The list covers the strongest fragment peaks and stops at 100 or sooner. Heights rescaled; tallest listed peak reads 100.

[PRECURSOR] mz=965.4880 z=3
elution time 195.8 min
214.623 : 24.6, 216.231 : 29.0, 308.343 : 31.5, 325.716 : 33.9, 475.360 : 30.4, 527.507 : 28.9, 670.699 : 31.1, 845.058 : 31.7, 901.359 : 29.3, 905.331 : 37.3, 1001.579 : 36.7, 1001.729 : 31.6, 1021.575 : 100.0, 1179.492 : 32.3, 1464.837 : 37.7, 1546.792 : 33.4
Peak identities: 1021.575: y(9) | 1464.837: y(13) | 905.331: b(8)
Sequence: [Gln->pyro-Glu]-QDGYSNQEIADILQTTIPAVESLIHR
Certainty: 0.60
Neutral mass: 2893.442 Da

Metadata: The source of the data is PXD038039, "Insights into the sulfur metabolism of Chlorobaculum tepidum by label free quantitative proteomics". Organism of origin: Chlorobaculum tepidum TLS. Conditions of this sample: material: whole cell lysate; time: 20 hours post incubation. Digestion enzyme: trypsin. These are HCD spectra.